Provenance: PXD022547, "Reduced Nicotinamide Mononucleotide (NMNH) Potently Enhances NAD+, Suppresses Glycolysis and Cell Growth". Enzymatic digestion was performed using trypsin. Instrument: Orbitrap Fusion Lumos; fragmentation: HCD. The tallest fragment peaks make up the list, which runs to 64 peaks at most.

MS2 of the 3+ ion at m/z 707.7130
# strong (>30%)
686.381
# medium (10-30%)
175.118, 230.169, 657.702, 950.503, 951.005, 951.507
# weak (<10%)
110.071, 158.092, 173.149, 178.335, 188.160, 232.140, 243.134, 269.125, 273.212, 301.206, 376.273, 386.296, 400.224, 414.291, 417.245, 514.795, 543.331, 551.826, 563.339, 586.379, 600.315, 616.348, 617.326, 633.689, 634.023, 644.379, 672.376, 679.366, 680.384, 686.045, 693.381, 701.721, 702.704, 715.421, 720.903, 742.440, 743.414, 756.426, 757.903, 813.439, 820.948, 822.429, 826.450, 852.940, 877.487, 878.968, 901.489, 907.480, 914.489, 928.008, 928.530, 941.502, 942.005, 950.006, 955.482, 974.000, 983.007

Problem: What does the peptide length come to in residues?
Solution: Peptide length = 14 residues.

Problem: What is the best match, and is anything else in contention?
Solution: [TMT6plex]-ALEEAM[Oxidation]EQK[TMT6plex]AELER
Match probability: 0.99

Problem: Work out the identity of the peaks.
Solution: 158.092 [y1-NH3+], 175.118 [y1+], 230.169 [whole tag], 273.212 [a1+], 301.206 [b1+], 386.296 [a2+], 400.224 [y3-NH3+], 414.291 [b2+], 417.245 [y3+], 543.331 [b3+], 551.826 [y7++], 616.348 [y8++], 617.326 [y5+], 644.379 [a4+], 672.376 [b4+], 686.381 [prec-CH4SO+++], 715.421 [a5+], 743.414 [b5+], 826.450 [b6-CH4SO+], 852.940 [b11++], 974.000 [b13++]

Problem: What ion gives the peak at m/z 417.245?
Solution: The peak at m/z 417.245 belongs to y3+, i.e. the last 3 residues (LER), charge 1+.

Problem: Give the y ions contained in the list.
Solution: y1, y3, y5, y7 and y8.

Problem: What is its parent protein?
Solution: Myosin-9 (MYH9, P35579), residues 1484 to 1497.